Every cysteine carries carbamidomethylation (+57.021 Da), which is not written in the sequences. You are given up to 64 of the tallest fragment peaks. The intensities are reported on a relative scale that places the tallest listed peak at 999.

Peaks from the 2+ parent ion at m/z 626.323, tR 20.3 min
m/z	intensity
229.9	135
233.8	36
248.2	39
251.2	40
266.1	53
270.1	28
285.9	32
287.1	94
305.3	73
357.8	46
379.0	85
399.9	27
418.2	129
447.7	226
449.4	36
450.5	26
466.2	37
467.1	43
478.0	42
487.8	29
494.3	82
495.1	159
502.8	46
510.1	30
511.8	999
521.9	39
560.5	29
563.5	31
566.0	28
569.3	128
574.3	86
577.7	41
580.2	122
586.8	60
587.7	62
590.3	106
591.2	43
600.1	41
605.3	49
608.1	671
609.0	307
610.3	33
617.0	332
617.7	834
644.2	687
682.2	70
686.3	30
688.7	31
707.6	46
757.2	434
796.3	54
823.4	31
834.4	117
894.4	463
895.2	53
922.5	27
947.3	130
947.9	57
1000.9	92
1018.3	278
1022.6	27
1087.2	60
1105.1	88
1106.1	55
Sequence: NDGAHLPELASK, very high
Cleavages seen: 8 of 11
From protein: Carbon starvation protein CstA (C8U37_12813, A0A2T5I9I1)
Organism: Trichococcus patagoniensis
Order not shown by the fragments: G3-A4, P7-E8, S11-K12
Explained peaks: 229.9 -> b2, 233.8 -> y2, 270.1 -> b3-NH3, 287.1 -> b3 or y3-H2O, 379.0 -> y7 2+, 418.2 -> y4, 447.7 -> y8 2+, 467.1 -> a5, 478.0 -> b5-NH3, 495.1 -> b5, 511.8 -> y10 2+, 569.3 -> y11 2+, 580.2 -> a6, 590.3 -> b6-H2O, 608.1 -> b6, 609.0 -> b6 13C, 617.0 -> precursor-H2O 2+, 644.2 -> y6, 757.2 -> y7, 834.4 -> b8, 894.4 -> y8, 947.3 -> b9, 1018.3 -> b10

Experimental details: This sample is of Trichococcus patagoniensis origin. Sample conditions: strain: DSM 18806T; material: cells; treatment: growth at 30 °C; extract: French press lysate, in-gel tryptic digest; fraction: gel slice c. Cleaved with trypsin. Instrument: LTQ Orbitrap, CID. Expect fragment mass errors of up to 0.5 m/z.